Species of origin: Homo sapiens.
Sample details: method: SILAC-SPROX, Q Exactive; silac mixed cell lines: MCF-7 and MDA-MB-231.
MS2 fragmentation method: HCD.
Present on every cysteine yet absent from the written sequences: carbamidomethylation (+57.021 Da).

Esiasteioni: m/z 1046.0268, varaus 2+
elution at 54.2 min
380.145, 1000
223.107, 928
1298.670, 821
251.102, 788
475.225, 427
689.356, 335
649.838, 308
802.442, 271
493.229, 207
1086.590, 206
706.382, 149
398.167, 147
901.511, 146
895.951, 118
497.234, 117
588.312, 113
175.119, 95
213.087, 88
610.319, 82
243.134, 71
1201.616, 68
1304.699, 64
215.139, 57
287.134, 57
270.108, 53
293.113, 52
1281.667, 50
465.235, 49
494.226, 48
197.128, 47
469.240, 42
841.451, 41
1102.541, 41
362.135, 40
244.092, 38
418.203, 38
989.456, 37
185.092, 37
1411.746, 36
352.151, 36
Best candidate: [Carbamyl]-EKSYELPDGQVITIGNER - 0.90
Modifications: carbamylation on the N-terminus
Elemental formula: C89H143N25O33
Monoisotopic mass: 2090.0280 Da
Intensity explained: 94%
Residues whose order the peaks leave open: E1-K2, S3-E5, G9-Q10, N16-E17
Interpreted peaks:
* 380.145 = SYE internal
* 223.107 = SY-CO internal
* 1298.670 = y12
* 251.102 = SY internal
* 475.225 = y4
* 689.356 = y6
* 649.838 = y12++
* 802.442 = y7
* 493.229 = SYEL internal
* 1086.590 = y10
* 706.382 = y13++
* 398.167 = PDGQ internal
* 901.511 = y8
* 895.951 = y16++
* 497.234 = PDGQV internal
* 588.312 = y5
* 175.119 = y1
* 213.087 = PD internal
* 610.319 = PDGQVI internal
* 243.134 = EL internal
* 1201.616 = y11
* 215.139 = IT internal
* 287.134 = y2-NH3
* 270.108 = PDG internal
* 293.113 = YE internal
* 197.128 = IT-H2O internal
* 362.135 = SYE-H2O internal
* 244.092 = NE internal
* 418.203 = y3
* 185.092 = PD-CO internal
* 1411.746 = y13